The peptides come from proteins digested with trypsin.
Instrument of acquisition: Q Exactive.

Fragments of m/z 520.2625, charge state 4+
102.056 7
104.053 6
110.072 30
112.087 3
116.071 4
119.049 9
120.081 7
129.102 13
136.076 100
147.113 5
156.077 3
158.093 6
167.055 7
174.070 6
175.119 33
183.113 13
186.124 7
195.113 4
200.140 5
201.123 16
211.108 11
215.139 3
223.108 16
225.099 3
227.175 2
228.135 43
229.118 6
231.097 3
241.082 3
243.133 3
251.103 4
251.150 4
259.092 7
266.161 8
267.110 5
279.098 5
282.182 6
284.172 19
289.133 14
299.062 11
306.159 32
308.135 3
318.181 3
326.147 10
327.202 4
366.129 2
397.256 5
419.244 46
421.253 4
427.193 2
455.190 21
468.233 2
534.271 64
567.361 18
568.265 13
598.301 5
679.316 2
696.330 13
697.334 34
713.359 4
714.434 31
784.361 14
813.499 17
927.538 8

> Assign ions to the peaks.
- 175.119: y1 +R
- 306.159: y2 +M
- 419.244: y3 +I
- 534.271: y4 +D
- 697.334: y5 +Y
- 784.361: y6 +S
- 326.147: b3 +TSH
- 455.190: b4 +E
- 568.265: b5 +I
- 696.330: b6 +Q
- 598.301: b10++
- 158.093: y1-NH3
- 289.133: y2-NH3
- 308.135: b3-H2O
- 427.193: a4
- 201.123: EV-CO internal
- 211.108: EV-H2O internal
- 215.139: EI-CO internal
- 223.108: SY-CO internal
- 225.099: SH internal
- 229.118: EV internal
- 231.097: EE-CO internal
- 241.082: EE-H2O internal
- 243.133: EI internal
- 251.103: SY internal
- 259.092: EE internal
- 267.110: HE internal
- 279.098: YD internal
- 366.129: SYD internal
- 102.056: imm(E)
- 104.053: imm(M)
- 110.072: imm(H)
- 112.087: imm(R-NH3)
- 136.076: imm(Y)

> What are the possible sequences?
TSHEIQKIEEVSYDIMR (high)